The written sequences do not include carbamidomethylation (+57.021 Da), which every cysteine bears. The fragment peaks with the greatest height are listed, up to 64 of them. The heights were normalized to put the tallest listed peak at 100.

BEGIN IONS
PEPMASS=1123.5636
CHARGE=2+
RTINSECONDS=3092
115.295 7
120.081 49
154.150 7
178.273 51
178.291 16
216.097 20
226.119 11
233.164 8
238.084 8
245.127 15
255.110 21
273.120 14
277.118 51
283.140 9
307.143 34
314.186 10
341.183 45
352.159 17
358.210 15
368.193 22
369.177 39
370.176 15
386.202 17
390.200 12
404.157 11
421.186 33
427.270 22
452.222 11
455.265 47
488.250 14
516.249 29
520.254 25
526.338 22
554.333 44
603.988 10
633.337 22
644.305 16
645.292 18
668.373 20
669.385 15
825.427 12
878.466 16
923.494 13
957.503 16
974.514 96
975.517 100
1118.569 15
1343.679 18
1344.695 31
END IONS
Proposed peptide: QSGLFEIQPQGSPPFLVNCK
Conf.: 99%
Not ruled out: none in contention
Modifications: only the fixed ones; Formula: C101H156N26O30S; Theoretical neutral mass: 2245.1201 Da; Cleavages seen: 10 of 19; From protein: Angiopoietin-related protein 4 (ANGPTL4, Q9BY76); Species: Homo sapiens; Neutral mass: 2245.113 Da
Assigned peaks: [(120.08, "Imm-F"), (216.10, "b2"), (226.12, "int QP"), (245.13, "a3"), (255.11, "b3-H2O"), (273.12, "b3"), (277.12, "int FE"), (283.14, "int PQG"), (307.14, "y2"), (358.21, "a4"), (368.19, "b4-H2O"), (369.18, "b4-NH3"), (386.20, "b4"), (390.20, "int LFE"), (404.16, "y3-NH3"), (421.19, "y3"), (455.27, "int PPFL"), (516.25, "b5-NH3"), (520.25, "y4"), (554.33, "int PPFLV"), (633.34, "y5"), (644.31, "b6-H2O"), (645.29, "b6-NH3"), (668.37, "int PPFLVN"), (974.51, "y8"), (975.52, "y8 13C"), (1118.57, "y10"), (1343.68, "y12")]

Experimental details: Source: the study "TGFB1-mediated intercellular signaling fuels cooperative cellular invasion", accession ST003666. Derived from Homo sapiens. Proteins were cut into peptides with trypsin. Recorded with HCD fragmentation (instrument: Thermo Orbitrap Fusion Lumos Tribrid).